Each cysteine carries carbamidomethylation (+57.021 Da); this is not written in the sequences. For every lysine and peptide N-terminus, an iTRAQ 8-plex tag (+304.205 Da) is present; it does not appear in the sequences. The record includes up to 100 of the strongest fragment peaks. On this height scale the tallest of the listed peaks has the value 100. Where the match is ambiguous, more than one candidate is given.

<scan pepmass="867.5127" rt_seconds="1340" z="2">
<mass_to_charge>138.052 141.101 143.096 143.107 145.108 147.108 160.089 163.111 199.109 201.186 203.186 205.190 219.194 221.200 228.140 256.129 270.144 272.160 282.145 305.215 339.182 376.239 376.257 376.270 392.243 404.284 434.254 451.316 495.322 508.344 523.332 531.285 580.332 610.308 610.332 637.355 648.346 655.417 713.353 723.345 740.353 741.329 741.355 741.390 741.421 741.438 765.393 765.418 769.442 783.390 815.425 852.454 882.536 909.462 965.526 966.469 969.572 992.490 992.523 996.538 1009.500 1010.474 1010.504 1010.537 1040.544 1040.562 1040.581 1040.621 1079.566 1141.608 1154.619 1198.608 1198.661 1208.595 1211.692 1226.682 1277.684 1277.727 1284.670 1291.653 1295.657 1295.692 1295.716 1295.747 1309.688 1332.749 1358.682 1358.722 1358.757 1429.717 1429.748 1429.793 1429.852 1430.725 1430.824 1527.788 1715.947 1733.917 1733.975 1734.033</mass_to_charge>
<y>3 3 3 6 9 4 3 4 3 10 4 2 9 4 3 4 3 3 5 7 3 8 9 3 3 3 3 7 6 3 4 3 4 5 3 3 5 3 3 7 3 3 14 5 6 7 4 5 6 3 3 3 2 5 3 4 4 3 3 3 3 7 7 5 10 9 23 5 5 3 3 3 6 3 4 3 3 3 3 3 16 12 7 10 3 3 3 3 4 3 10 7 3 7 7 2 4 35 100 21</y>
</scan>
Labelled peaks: 305.215 = intact tag, 376.257 = b1, 451.316 = y1, 495.322 = a2, 508.344 = y2, 580.332 = b3, 637.355 = b4, 655.417 = y3, 765.418 = b5, 769.442 = y4, 852.454 = b6, 882.536 = y5, 965.526 = b7, 969.572 = y6, 1079.566 = b8, 1211.692 = y9, 1358.722 = y10, 1733.975 = prec
Proposed peptides: {"AFGGQSLNFGK": "good"}
Mods: only the fixed ones
Formula: C65[13C]14H124N20[15N]2O21
Bonds covered: 10 of 10
Order not fixed by the main ion series: none

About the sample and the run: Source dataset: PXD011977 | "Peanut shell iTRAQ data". Sample from Arachis hypogaea. The sample: run type: fraction series; material: shell; extract: high-pH reversed-phase peptide fraction; itraq channels: mixed treatment conditions. The protease here was trypsin. Acquisition was done on TripleTOF 5600.